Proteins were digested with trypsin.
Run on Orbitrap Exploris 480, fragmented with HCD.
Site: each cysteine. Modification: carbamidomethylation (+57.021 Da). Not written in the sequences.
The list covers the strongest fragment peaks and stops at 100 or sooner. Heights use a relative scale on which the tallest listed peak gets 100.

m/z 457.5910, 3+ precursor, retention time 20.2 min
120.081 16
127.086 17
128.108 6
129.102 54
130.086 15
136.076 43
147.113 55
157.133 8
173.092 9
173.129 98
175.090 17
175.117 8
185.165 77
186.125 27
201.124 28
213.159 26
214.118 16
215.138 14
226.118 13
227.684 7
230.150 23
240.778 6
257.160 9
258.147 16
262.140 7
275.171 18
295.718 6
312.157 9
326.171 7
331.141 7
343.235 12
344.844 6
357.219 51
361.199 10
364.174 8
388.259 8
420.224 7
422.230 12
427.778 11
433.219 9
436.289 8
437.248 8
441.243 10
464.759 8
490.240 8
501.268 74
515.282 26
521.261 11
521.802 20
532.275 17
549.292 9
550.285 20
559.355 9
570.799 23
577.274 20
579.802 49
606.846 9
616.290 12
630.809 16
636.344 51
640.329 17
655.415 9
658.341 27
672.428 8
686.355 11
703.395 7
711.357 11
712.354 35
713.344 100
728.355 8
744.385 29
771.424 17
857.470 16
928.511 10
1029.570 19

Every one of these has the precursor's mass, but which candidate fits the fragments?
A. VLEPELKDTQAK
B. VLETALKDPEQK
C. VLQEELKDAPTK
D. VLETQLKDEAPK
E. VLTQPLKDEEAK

VLETALKDPEQK (B). Per candidate, the matched b and y ions number 6 for A, 13 for B, 4 for C, 8 for D and 4 for E.

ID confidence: 99%
Assignments: {"a2": 185.165, "y4": 501.268, "y1": 147.113, "y1-H2O": 129.102, "y11²⁺": 636.344, "y10²⁺": 579.802, "y6": 744.385, "b2": 213.159, "y9²⁺": 515.282, "y10-H2O²⁺": 570.799, "y9": 1029.570, "y2": 275.171, "y7": 857.470, "y2-NH3": 258.147, "y1-NH3": 130.086, "y5": 616.290, "y8": 928.511, "y2-H2O": 257.160, "y8²⁺": 464.759}